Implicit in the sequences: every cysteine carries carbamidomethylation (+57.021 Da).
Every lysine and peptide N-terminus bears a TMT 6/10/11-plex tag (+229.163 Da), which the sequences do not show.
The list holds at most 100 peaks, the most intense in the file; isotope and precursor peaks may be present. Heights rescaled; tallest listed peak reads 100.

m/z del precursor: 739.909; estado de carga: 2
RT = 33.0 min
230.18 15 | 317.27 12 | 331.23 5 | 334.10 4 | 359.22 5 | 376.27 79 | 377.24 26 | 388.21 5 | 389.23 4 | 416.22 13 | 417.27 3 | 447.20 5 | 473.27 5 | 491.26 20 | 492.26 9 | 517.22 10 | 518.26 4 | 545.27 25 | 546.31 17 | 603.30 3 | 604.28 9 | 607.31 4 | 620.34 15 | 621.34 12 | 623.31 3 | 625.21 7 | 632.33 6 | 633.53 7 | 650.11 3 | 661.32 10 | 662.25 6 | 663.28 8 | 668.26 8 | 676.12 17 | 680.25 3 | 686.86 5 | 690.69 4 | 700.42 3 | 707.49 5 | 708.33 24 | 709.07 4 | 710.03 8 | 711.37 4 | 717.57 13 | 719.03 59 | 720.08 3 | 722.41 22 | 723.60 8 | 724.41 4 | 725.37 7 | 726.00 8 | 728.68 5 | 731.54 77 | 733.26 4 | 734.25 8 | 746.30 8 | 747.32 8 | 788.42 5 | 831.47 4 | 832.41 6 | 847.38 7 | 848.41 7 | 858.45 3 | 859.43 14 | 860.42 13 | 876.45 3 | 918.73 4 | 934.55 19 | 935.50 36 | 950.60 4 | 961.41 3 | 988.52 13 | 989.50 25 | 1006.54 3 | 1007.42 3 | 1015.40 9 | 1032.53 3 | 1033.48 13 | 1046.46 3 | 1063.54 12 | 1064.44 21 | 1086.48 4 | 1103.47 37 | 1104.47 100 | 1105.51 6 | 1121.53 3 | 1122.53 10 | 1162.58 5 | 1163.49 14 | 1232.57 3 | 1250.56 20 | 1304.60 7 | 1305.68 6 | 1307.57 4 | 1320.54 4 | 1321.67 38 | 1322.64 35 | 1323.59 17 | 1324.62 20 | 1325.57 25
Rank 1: SVESNIEDK
P(correct): 99%
Lower-ranked matches: n/a
Modified residues: only the fixed ones
Explained intensity: 29%
Protein: Breast cancer type 1 susceptibility protein (BRCA1, P38398)
Position in protein: 451-459
Stretches of unproven order: none
Fragment ions:
376.27	y1
491.26	y2
620.34	y3
847.38	y5
934.55	y6
1063.54	y7
1162.58	y8
317.27	b1
416.22	b2
545.27	b3
632.33	b4
746.30	b5
859.43	b6
988.52	b7
1103.47	b8
359.22	y1-NH3
473.27	y2-H2O
603.30	y3-NH3
1046.46	y7-NH3
1086.48	b8-NH3
388.21	a2
517.22	a3
604.28	a4
831.47	a6
377.24	y1 13C
417.27	b2 13C

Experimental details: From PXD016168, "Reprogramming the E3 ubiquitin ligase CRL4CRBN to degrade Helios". The material is from Homo sapiens. Sample conditions: run type: fraction series; strain: Jurkat; material: cells; health: T-cell acute lymphoblastic leukemia cell line; time: 4 hours; tmt channels: vehicle (DMSO) x3, ALV1 1 µM, ALV2 1 µM; fraction: 6. Proteins were digested with trypsin. Acquisition: CID on Orbitrap Fusion Lumos. Low-resolution MS/MS; allow 0.5 m/z on fragment masses.